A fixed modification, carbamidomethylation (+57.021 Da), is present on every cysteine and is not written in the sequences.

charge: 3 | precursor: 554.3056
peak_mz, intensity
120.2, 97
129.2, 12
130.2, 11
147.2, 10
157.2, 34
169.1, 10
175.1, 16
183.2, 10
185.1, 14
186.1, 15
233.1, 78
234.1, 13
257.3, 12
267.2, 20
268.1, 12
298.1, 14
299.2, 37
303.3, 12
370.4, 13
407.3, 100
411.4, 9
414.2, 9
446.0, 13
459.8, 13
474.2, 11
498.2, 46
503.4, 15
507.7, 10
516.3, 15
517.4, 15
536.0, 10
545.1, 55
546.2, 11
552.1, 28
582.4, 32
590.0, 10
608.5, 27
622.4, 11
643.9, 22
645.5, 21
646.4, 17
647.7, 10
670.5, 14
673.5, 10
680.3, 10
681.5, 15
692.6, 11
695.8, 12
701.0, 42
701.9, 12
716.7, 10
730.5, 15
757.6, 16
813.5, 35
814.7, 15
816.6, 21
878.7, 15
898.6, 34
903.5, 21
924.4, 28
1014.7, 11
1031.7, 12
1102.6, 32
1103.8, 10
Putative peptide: FINALAQSGIEVDRK
Confidence: 99%
Mods: none | Elemental formula: C73H121N21O23 | Monoisotopic mass: 1659.8944 Da | Backbone bonds with an ion: 11 of 14 | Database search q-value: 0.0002 | Protein: Large ribosomal subunit protein bL20 (rplT, A9W371) | Species: Methylorubrum extorquens | Observed mass: 1659.895 Da | Order taken from the database: G9-V12
Assigned peaks:
ion	m/z
immonium F	120.2
y1-H2O	129.2
y1	147.2
a2	233.1
y2	303.3
y9²⁺	516.3
y10²⁺	552.1
y11²⁺	608.5
b12²⁺	622.4
y12²⁺	643.9
y13²⁺	701.0
y14²⁺	757.6
y7	816.6
y8	903.5
y9	1031.7
y10	1102.6
y10 M+1	1103.8

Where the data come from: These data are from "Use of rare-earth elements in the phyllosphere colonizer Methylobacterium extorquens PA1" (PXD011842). Sample from Methylorubrum extorquens PA1. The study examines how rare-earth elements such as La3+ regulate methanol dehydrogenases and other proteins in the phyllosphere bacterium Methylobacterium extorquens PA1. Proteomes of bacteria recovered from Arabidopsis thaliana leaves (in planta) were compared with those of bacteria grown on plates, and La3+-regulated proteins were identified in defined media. Digested with trypsin. Run on Orbitrap Fusion, fragmented with HCD. MS2 resolution: low (0.5 m/z tolerance).